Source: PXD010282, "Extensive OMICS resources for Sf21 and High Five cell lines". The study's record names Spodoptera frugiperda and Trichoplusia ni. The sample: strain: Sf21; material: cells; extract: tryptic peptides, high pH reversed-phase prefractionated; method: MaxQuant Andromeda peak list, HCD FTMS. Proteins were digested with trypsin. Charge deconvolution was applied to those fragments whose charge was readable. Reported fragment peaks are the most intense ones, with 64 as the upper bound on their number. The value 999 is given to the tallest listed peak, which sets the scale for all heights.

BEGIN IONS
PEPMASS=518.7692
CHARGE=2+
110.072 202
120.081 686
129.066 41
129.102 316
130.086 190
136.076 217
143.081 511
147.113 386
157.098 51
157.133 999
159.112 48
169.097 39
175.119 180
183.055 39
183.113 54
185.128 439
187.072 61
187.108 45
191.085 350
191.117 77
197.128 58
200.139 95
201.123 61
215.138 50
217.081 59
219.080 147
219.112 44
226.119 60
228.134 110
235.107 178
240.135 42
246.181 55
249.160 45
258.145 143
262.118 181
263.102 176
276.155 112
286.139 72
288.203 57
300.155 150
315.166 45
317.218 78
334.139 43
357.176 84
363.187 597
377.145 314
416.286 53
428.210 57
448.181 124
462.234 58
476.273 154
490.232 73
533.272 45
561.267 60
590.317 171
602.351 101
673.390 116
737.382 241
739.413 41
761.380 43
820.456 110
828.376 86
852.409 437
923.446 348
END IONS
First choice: LADFNISEK (secure, 99%)
Elemental formula: C46H73N11O16
Precursor mass error: +0.2 ppm
Matched intensity: 69%
Bond coverage: 8 of 8
Observed mass: 1035.524 Da
Interpreted peaks:
m/z 120.081: immonium F
m/z 129.102: y1-H2O
m/z 130.086: y1-NH3
m/z 147.113: y1
m/z 157.133: a2
m/z 183.113: int(IS-H2O)
m/z 185.128: b2
m/z 187.072: int(AD)
m/z 200.139: int(NI-CO)
m/z 201.123: int(IS)
m/z 217.081: int(SE)
m/z 228.134: int(NI)
m/z 235.107: int(DF-CO)
m/z 258.145: y2-H2O
m/z 262.118: int(FN)
m/z 263.102: int(DF)
m/z 276.155: y2
m/z 300.155: b3
m/z 315.166: int(NIS)
m/z 334.139: int(ADF)
m/z 363.187: y3
m/z 377.145: int(DFN)
m/z 448.181: int(ADFN)
m/z 462.234: int(FNIS)
m/z 476.273: y4
m/z 490.232: int(DFNI)
m/z 533.272: a5
m/z 561.267: b5
m/z 590.317: y5
m/z 737.382: y6
m/z 761.380: b7
m/z 852.409: y7
m/z 923.446: y8